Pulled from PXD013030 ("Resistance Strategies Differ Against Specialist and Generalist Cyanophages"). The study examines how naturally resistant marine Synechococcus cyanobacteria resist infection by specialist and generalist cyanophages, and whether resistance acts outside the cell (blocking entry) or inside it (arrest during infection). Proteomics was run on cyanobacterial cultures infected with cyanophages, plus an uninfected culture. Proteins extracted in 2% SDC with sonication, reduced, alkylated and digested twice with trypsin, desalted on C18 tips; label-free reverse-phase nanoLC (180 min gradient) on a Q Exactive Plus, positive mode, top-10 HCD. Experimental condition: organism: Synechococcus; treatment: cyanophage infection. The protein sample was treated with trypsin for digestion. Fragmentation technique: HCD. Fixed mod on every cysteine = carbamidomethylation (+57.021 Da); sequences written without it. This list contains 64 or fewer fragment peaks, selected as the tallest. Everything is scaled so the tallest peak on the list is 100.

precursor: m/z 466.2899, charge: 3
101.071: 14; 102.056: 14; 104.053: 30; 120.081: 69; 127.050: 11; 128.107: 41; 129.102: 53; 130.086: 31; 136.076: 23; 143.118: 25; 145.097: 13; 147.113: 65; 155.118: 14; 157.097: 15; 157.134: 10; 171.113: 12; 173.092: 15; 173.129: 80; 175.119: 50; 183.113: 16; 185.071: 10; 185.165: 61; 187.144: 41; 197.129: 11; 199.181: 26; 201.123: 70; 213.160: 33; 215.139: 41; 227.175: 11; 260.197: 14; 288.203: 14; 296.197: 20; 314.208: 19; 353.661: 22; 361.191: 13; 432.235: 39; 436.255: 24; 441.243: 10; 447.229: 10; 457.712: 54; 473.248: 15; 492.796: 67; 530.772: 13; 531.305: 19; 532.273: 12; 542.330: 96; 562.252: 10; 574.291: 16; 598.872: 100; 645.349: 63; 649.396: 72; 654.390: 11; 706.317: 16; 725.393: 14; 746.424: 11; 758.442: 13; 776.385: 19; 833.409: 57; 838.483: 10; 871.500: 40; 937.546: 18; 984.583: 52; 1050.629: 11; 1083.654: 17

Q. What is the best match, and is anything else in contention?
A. VTIVLGTRPEAIK (0.99)

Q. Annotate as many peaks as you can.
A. 598.872: y11^2; 542.330: y10^2; 173.129: a2; 649.396: y12^2; 201.123: b2; 492.796: y9^2; 147.113: y1; 185.165: IV-CO internal; 129.102: y1-H2O; 984.583: y9; 187.144: TI-CO internal; 215.139: TI internal; 871.500: y8; 213.160: IV internal; 130.086: y1-NH3; 143.118: LG-CO internal; 436.255: y8^2; 296.197: b3-H2O; 314.208: b3; 1083.654: y10; 183.113: b2-H2O; 102.056: immonium E; 260.197: y2; 171.113: LG internal; 197.129: TI-H2O internal

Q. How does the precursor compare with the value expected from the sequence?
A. The theoretical value, m/z 466.2889, yields a relative error of +2.1 ppm.

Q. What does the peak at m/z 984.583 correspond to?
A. At m/z 984.583 the ion is y9, which denotes the last 9 residues (LGTRPEAIK), charge 1+.